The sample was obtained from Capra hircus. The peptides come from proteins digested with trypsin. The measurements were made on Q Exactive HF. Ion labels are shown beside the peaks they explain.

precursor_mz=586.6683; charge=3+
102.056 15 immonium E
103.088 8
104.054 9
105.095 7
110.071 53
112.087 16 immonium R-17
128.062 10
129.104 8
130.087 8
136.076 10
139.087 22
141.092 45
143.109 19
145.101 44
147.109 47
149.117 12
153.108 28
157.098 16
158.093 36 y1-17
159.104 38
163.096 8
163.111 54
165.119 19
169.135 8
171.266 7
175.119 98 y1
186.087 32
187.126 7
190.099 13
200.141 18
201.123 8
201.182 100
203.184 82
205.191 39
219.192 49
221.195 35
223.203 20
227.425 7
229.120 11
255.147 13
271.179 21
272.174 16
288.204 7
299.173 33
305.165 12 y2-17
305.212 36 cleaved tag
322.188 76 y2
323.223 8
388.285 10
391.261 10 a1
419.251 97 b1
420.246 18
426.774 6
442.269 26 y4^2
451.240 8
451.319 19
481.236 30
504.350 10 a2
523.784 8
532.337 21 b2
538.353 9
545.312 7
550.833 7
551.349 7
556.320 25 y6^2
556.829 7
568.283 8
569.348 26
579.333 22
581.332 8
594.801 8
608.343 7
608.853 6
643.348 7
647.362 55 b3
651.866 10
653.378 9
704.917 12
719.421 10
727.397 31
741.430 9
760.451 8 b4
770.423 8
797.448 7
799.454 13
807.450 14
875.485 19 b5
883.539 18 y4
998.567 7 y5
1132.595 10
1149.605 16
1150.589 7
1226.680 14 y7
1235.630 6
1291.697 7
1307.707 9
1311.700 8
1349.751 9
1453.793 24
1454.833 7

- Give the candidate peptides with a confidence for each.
  #1 [iTRAQ8plex]-NIDLDK[iTRAQ8plex]EFR - 99%